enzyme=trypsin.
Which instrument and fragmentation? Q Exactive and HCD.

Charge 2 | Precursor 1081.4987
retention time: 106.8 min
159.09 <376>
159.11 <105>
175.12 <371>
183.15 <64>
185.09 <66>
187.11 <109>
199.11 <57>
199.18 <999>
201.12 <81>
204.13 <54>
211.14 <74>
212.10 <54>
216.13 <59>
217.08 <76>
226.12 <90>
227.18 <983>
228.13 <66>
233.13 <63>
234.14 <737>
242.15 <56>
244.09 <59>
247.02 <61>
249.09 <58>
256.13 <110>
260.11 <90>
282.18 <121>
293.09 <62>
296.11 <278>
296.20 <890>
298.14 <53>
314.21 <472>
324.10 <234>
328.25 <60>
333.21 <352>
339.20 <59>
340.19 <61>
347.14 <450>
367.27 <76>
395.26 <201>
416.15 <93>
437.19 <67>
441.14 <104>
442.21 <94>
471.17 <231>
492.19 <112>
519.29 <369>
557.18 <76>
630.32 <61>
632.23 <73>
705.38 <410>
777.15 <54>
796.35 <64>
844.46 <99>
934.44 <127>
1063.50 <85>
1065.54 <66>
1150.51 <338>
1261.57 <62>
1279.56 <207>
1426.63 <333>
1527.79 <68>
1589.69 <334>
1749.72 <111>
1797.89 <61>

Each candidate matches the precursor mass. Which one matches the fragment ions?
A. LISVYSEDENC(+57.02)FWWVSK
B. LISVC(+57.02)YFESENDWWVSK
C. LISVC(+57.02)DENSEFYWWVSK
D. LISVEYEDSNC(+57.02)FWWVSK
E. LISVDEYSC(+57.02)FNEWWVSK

B = LISVC(+57.02)YFESENDWWVSK.

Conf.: high, 99%
Fragment assignments: 159.09 (W immonium), 159.11 (int SV-28), 187.11 (int SV), 199.18 (a2), 201.12 (int IS), 216.13 (y2-18), 217.08 (int ES), 227.18 (b2), 234.14 (y2), 244.09 (int EN), 260.11 (int VC(+57.02)), 296.11 (int C(+57.02)Y-28), 296.20 (b3-18), 314.21 (b3), 324.10 (int C(+57.02)Y), 333.21 (y3), 347.14 (int SVC(+57.02)), 395.26 (b4-18), 416.15 (int NDW), 471.17 (int C(+57.02)YF), 519.29 (y4), 705.38 (y5), 934.44 (y7), 1150.51 (y9), 1279.56 (y10), 1426.63 (y11), 1589.69 (y12), 1749.72 (y13)